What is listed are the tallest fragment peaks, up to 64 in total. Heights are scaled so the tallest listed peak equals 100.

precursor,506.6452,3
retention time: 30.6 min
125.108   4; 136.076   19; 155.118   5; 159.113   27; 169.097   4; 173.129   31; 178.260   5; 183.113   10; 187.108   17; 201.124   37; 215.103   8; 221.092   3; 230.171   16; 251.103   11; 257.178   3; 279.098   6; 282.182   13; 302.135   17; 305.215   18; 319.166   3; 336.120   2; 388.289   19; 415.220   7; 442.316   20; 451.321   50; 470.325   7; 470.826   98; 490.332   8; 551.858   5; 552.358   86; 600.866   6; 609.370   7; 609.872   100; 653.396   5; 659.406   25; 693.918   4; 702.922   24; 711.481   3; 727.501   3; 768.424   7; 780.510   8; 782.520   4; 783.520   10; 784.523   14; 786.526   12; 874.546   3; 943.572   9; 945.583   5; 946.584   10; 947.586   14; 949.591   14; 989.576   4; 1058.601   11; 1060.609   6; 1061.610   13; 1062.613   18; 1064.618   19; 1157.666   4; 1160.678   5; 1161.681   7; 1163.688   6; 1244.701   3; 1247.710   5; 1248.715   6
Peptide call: LSVDYGK(+304.21)K(+304.21)
Reliability: firm, 99%
Formula: C57[13C]14H118N12[15N]4O19 | Theoretical neutral mass: 1516.9110 Da | Precursor error: +1.8 ppm | Precursor neutral mass: 1516.914 Da | Stretches of unproven order: none
What each peak is:
125.108   4 n/a; 136.076   19 imm(Y); 155.118   5 n/a; 159.113   27 int(SV-28); 169.097   4 int(SV-18); 173.129   31 a2; 178.260   5 n/a; 183.113   10 b2-18; 187.108   17 int(SV); 201.124   37 b2; 215.103   8 int(VD); 221.092   3 int(YG); 230.171   16 n/a; 251.103   11 int(DY-28); 257.178   3 n/a; 279.098   6 int(DY); 282.182   13 b3-18; 302.135   17 int(SVD); 305.215   18 whole tag; 319.166   3 n/a; 336.120   2 int(DYG); 388.289   19 n/a; 415.220   7 b4; 442.316   20 y2(2+); 451.321   50 y1; 470.325   7 n/a; 470.826   98 y3(2+); 490.332   8 int(GK(+304.21)); 551.858   5 n/a; 552.358   86 y4(2+); 600.866   6 y5-18(2+); 609.370   7 n/a; 609.872   100 y5(2+); 653.396   5 int(YGK(+304.21)); 659.406   25 y6(2+); 693.918   4 y7-18(2+); 702.922   24 y7(2+); 711.481   3 n/a; 727.501   3 n/a; 768.424   7 int(DYGK(+304.21)); 780.510   8 n/a; 782.520   4 n/a; 783.520   10 n/a; 784.523   14 n/a; 786.526   12 n/a; 874.546   3 n/a; 943.572   9 n/a; 945.583   5 n/a; 946.584   10 n/a; 947.586   14 n/a; 949.591   14 n/a; 989.576   4 n/a; 1058.601   11 n/a; 1060.609   6 n/a; 1061.610   13 n/a; 1062.613   18 n/a; 1064.618   19 n/a; 1157.666   4 n/a; 1160.678   5 n/a; 1161.681   7 n/a; 1163.688   6 n/a; 1244.701   3 n/a; 1247.710   5 n/a; 1248.715   6 n/a

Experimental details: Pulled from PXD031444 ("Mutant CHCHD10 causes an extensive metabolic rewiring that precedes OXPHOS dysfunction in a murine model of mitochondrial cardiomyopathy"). Species sampled: Mus musculus. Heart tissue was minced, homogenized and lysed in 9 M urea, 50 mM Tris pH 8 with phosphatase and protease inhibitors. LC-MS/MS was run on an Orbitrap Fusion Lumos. Conditions of this sample: material: heart. The protease used was trypsin. Note that the data were acquired on Orbitrap Fusion Lumos with HCD fragmentation.